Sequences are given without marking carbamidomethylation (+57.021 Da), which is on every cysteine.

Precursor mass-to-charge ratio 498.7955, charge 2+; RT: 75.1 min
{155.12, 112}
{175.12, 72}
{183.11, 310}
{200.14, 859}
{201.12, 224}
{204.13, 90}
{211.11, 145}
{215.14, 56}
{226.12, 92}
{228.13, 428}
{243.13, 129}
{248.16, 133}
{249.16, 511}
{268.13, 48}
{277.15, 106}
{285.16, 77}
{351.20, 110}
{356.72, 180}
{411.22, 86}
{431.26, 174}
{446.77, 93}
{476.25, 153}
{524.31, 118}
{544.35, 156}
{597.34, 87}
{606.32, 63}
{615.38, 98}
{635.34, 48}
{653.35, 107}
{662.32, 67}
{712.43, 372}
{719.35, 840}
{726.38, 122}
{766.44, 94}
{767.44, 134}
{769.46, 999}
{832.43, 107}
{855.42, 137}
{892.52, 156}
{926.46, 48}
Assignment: NLGPALGNLK, very strong, 99%
Elemental formula: C44H77N13O13 | Calculated mass: 995.5764 Da | Matched intensity: 47% | Backbone bonds with an ion: 5 of 9 | Stretches of unproven order: N1-L2, G7-K10
Marked peaks:
{155.12, 112} (unknown)
{175.12, 72} (unknown)
{183.11, 310} (unknown)
{200.14, 859} (a2)
{201.12, 224} (unknown)
{204.13, 90} (unknown)
{211.11, 145} (b2-NH3)
{215.14, 56} (unknown)
{226.12, 92} (GPA internal)
{228.13, 428} (b2)
{243.13, 129} (unknown)
{248.16, 133} (unknown)
{249.16, 511} (unknown)
{268.13, 48} (b3-NH3)
{277.15, 106} (unknown)
{285.16, 77} (b3)
{351.20, 110} (unknown)
{356.72, 180} (y7^2)
{411.22, 86} (unknown)
{431.26, 174} (y4)
{446.77, 93} (unknown)
{476.25, 153} (unknown)
{524.31, 118} (unknown)
{544.35, 156} (y5)
{597.34, 87} (unknown)
{606.32, 63} (b7-NH3)
{615.38, 98} (y6)
{635.34, 48} (unknown)
{653.35, 107} (unknown)
{662.32, 67} (unknown)
{712.43, 372} (y7)
{719.35, 840} (unknown)
{726.38, 122} (unknown)
{766.44, 94} (unknown)
{767.44, 134} (unknown)
{769.46, 999} (y8)
{832.43, 107} (unknown)
{855.42, 137} (unknown)
{892.52, 156} (unknown)
{926.46, 48} (unknown)

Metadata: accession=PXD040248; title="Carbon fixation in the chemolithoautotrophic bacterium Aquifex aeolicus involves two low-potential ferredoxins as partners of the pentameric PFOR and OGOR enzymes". Species: Aquifex aeolicus. Recorded for this sample: strain: VF5; material: cells; medium: SME mineral medium with thiosulfate under H2/CO2; time: late exponential phase; extract: total protein extract (5% SDS), S-Trap digestion. Proteins were cut into peptides with trypsin. Setup: Q Exactive, HCD.